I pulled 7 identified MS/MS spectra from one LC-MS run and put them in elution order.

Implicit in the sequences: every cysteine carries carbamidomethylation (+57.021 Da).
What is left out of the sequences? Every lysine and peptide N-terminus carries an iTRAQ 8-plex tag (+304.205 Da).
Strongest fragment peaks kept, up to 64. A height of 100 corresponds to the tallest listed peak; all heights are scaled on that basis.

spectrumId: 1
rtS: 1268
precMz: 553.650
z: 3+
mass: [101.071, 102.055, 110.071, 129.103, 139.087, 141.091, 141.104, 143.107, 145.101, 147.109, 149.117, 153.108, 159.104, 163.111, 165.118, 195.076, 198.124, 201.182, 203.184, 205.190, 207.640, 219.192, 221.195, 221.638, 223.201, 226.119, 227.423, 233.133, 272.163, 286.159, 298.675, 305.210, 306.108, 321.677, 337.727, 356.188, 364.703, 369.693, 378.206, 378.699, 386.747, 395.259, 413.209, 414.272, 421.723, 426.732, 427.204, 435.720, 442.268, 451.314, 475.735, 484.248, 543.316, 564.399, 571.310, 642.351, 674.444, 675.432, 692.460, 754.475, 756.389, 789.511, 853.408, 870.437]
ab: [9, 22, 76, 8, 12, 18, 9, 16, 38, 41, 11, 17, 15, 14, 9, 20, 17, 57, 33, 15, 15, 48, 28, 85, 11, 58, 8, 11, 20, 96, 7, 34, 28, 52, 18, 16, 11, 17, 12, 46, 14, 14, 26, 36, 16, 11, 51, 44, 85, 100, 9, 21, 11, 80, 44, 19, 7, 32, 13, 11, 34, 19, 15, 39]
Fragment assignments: imm(Q) = 101.071, imm(E) = 102.055, imm(H) = 110.071, internal PQ-CO = 198.124, b1²⁺ = 221.638, internal PQ = 226.119, b2²⁺ = 286.159, intact tag = 305.210, b3²⁺ = 321.677, b4-H2O²⁺ = 369.693, b4²⁺ = 378.699, y4-NH3²⁺ = 386.747, y4²⁺ = 395.259, a1 = 414.272, b5-NH3²⁺ = 427.204, b5²⁺ = 435.720, b1 = 442.268, y1 = 451.314, b6-NH3²⁺ = 475.735, b6²⁺ = 484.248, a2 = 543.316, y2 = 564.399, b2 = 571.310, b3 = 642.351, y3-H2O = 674.444, y3-NH3 = 675.432, y3 = 692.460, b4 = 756.389, y4 = 789.511, b5-NH3 = 853.408, b5 = 870.437
Possible identities: {"HEANNPQLK": "99%"}
Molecular formula: C58[13C]14H119N21[15N]2O21
Monoisotopic mass: 1657.9361 Da
Observed mass: 1657.928 Da

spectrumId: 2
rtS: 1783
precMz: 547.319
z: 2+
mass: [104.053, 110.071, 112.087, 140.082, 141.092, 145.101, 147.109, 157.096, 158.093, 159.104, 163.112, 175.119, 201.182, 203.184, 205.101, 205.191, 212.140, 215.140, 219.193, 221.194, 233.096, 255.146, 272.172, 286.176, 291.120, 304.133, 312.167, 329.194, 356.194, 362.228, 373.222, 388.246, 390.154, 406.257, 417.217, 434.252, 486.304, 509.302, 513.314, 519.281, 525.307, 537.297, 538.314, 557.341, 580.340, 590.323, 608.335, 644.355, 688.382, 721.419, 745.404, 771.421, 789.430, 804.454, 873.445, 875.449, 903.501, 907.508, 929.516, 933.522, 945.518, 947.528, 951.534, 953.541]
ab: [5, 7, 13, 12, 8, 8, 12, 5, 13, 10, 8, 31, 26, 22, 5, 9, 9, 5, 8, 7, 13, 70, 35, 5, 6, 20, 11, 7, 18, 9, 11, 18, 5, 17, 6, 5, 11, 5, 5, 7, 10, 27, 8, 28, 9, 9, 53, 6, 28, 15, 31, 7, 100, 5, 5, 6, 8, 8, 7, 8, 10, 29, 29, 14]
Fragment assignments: imm(M) = 104.053, imm(R-NH3) = 112.087, y1-NH3 = 158.093, y1 = 175.119, internal IT = 215.140, y2-NH3 = 255.146, y2 = 272.172, internal AIT = 286.176, y3-NH3 = 356.194, y3 = 373.222, b1 = 406.257, internal MAIT = 417.217, y4 = 486.304, a2 = 509.302, b2-H2O = 519.281, b2 = 537.297, parent-H2O²⁺ = 538.314, y5 = 557.341, a3 = 580.340, b3-H2O = 590.323, b3 = 608.335, y6 = 688.382, b4 = 721.419, b5-H2O = 804.454
Possible identities: {"TMAITPR": "99%"}
Molecular formula: C40[13C]7H84N13[15N]O13S
Monoisotopic mass: 1092.6268 Da
Observed mass: 1092.623 Da

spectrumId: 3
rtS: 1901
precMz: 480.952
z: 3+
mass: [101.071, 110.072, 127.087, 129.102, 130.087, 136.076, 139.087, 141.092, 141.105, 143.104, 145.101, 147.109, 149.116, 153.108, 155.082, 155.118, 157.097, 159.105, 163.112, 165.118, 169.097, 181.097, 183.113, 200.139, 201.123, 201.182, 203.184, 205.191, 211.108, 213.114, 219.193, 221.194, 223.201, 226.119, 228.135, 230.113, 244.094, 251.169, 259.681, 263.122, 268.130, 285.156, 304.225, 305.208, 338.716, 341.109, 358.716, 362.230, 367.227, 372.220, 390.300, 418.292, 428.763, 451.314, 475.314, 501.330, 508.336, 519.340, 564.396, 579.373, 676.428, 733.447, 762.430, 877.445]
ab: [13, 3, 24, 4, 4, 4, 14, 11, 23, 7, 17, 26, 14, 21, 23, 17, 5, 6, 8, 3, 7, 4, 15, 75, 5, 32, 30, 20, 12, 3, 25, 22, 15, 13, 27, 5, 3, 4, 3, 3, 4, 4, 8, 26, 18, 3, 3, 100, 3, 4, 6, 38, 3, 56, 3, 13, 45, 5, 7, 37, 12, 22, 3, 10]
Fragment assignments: imm(Q) = 101.071, intact tag = 305.208, a1 = 390.300, b1 = 418.292, y1 = 451.314, b2-H2O = 501.330, b2 = 519.340, y2 = 564.396, b5 = 877.445
Possible identities: {"LTQDDIK": "90%"}
Molecular formula: C49[13C]14H109N15[15N]2O20
Monoisotopic mass: 1439.8445 Da
Observed mass: 1439.834 Da

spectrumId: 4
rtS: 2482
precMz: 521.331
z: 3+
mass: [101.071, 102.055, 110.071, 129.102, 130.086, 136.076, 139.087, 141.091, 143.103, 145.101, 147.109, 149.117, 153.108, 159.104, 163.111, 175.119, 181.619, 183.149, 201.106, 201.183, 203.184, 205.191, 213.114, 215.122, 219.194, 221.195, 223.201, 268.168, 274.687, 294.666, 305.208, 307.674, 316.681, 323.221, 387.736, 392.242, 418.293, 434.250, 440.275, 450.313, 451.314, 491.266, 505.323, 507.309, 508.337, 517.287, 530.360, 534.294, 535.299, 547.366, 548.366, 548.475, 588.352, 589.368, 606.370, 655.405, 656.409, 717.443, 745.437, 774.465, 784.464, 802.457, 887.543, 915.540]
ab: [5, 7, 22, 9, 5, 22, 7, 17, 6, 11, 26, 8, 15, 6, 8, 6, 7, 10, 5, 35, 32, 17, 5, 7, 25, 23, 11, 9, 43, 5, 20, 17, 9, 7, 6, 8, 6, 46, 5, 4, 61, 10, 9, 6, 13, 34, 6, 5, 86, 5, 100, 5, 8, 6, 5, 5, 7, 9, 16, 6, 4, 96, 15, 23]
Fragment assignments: imm(E) = 102.055, y2²⁺ = 274.687, intact tag = 305.208, b1 = 434.250, y1 = 451.314, a2 = 507.309, b2-H2O = 517.287, y2-H2O = 530.360, b2 = 535.299, y2 = 548.366, a4 = 717.443, b4 = 745.437, a5 = 774.465, b5 = 802.457, a6 = 887.543, b6 = 915.540
Possible identities: {"ETPIGLVPK": "99%"}
Molecular formula: C58[13C]14H124N16[15N]2O19
Monoisotopic mass: 1560.9701 Da
Observed mass: 1560.971 Da

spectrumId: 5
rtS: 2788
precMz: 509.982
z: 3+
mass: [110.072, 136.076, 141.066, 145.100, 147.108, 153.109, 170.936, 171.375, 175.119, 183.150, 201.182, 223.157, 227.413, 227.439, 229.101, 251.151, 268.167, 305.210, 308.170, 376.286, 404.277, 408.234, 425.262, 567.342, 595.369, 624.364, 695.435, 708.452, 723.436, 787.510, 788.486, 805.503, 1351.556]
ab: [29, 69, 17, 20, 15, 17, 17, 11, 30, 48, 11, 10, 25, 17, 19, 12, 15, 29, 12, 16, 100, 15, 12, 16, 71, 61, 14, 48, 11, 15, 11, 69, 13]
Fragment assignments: imm(H) = 110.072, imm(Y) = 136.076, y1 = 175.119, internal IH-CO = 223.157, internal IH = 251.151, internal PLG = 268.167, internal GIH = 308.170, a1 = 376.286, b1 = 404.277, y3-NH3 = 408.234, y3 = 425.262, b2 = 567.342, y5 = 595.369, b3 = 624.364, a4 = 695.435, y6 = 708.452, b4 = 723.436, y7-NH3 = 788.486, y7 = 805.503
Possible identities: {"VYGVPLGIHLR": "99%"}
Molecular formula: C65[13C]7H118N19[15N]O16
Monoisotopic mass: 1526.9240 Da
Observed mass: 1526.924 Da

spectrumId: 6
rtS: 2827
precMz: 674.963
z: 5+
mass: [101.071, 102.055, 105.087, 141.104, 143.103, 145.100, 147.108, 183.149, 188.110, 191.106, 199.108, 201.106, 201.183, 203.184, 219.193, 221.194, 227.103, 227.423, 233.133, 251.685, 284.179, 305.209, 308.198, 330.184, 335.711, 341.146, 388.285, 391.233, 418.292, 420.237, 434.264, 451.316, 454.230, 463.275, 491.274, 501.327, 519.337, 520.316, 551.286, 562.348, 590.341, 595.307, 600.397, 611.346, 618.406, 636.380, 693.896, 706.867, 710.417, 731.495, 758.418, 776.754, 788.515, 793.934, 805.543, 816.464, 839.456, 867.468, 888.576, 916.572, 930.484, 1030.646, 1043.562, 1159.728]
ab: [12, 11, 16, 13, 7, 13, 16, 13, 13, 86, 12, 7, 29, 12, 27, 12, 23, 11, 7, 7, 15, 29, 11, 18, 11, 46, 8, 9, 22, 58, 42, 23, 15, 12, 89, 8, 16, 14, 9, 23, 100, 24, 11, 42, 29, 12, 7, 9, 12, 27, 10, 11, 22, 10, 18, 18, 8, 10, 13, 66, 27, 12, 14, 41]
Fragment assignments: imm(E) = 102.055, intact tag = 305.209, internal LPP = 308.198, internal PEN = 341.146, b1 = 420.237, y1 = 451.316, internal PENL = 454.230, a2 = 463.275, b2 = 491.274, a3 = 562.348, b3 = 590.341, internal PPLTAD = 595.307, y2 = 611.346, y5²⁺ = 636.380, y6²⁺ = 693.896, y3 = 710.417, y7²⁺ = 758.418, y15³⁺ = 776.754, y8²⁺ = 793.934, y4 = 839.456, y9²⁺ = 867.468, b6 = 930.484, b7 = 1043.562
Possible identities: {"DAVPENLPPLTADFAEDKEVCK": "99%"}
Molecular formula: C128[13C]21H240N35[15N]3O47S
Monoisotopic mass: 3369.7894 Da
Observed mass: 3369.779 Da

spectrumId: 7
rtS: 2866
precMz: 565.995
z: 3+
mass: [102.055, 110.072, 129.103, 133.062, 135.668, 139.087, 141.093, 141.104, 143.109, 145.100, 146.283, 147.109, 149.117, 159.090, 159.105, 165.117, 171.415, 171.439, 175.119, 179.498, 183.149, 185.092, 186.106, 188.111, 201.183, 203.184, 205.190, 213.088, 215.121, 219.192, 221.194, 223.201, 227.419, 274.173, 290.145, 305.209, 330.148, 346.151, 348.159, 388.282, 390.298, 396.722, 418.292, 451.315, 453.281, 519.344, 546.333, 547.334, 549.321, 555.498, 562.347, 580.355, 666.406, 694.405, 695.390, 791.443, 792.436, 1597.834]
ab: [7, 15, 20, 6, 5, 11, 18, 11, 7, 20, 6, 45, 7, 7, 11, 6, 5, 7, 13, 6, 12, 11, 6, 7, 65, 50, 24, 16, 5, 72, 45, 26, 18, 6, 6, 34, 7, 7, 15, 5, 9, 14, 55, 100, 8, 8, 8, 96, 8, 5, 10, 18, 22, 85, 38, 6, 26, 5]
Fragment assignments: imm(E) = 102.055, internal PD-CO = 185.092, internal PD = 213.088, intact tag = 305.209, a1 = 390.298, y4²⁺ = 396.722, b1 = 418.292, y1 = 451.315, a2 = 519.344, b2 = 547.334, y2-H2O = 562.347, y2 = 580.355, a3 = 666.406, b3 = 694.405, y3 = 695.390, b4 = 791.443, y4 = 792.436
Possible identities: {"IEFPLPDEK": "99%"}
Molecular formula: C65[13C]14H126N16[15N]2O22
Monoisotopic mass: 1694.9704 Da
Observed mass: 1694.963 Da

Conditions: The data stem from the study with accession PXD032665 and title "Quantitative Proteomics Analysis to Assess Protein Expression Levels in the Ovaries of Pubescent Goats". The sample was obtained from Capra hircus. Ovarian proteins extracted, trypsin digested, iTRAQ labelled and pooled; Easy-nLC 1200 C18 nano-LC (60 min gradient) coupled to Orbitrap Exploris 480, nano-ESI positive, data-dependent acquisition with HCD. Sample details: strain: Anhui white goat; material: ovary; itraq mix: prepubertal and pubertal ovaries. The digesting enzyme was trypsin.